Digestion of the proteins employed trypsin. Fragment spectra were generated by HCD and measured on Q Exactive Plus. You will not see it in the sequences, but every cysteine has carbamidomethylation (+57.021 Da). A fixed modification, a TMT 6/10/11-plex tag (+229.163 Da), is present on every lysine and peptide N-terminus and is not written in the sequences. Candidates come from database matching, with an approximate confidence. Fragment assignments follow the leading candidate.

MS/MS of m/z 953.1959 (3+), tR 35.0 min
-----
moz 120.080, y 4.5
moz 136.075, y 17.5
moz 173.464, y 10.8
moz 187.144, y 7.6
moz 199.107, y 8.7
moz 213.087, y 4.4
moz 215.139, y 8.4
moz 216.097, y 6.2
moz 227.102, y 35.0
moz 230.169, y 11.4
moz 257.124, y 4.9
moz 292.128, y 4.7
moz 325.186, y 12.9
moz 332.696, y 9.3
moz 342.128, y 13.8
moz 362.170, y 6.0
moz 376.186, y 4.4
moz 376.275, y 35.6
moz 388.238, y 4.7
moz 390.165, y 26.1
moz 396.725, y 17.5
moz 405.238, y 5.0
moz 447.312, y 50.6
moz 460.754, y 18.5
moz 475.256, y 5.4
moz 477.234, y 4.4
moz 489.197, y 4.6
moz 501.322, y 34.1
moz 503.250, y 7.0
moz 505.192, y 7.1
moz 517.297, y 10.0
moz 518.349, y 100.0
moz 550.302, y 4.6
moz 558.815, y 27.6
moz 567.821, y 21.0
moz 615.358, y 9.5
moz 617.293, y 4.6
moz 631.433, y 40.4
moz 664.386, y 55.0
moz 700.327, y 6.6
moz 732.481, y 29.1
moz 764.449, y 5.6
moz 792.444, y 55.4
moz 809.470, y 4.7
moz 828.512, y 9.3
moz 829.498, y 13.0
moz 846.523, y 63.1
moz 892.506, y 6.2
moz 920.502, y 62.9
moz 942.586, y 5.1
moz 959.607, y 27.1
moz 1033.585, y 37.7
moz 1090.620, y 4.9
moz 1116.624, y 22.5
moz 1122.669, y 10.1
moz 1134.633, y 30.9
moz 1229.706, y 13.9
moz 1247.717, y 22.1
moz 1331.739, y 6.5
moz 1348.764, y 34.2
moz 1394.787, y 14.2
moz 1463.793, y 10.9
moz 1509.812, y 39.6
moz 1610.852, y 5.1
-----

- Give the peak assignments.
  y(1) = 376.275, y(2) = 447.312, y(3) = 518.349, y(4) = 631.433, y(5) = 732.481, y(6) = 846.523, y(7) = 959.607, y(8) = 1122.669, y(10) = 1348.764, y(11) = 1463.793, y(12) = 1610.852, b(2) = 388.238, b(3) = 501.322, b(4) = 664.386, b(5) = 792.444, b(6) = 920.502, b(7) = 1033.585, b(8) = 1134.633, b(9) = 1247.717, b(10) = 1394.787, b(11) = 1509.812, y(6)-H2O = 828.512, y(6)-NH3 = 829.498, y(7)-NH3 = 942.586, y(10)-NH3 = 1331.739, b(8)-H2O = 1116.624, b(9)-H2O = 1229.706, a(5) = 764.449, a(6) = 892.506, internal LT-CO = 187.144, internal PE-CO = 199.107, internal DP = 213.087, internal LT = 215.139, internal NT = 216.097, internal PE = 227.102, internal QQ = 257.124, internal YQ = 292.128, internal DPE = 342.128, internal LFD = 376.186, internal PEY = 390.165, internal TLFD = 477.234, internal FDPE = 489.197, internal PEYI = 503.250, internal DPEY = 505.192, internal PEYIN = 617.293, immonium F = 120.080, immonium Y = 136.075, tag ion = 230.169

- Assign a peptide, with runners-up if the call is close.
  ASLYQQLTLFDPEYINTIAAK (prob. 99%)

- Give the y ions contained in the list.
  y1, y2, y3, y4, y5, y6, y7, y8, y10, y11 and y12.

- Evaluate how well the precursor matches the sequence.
  Calculated m/z 953.1966 implies an error of -0.7 ppm.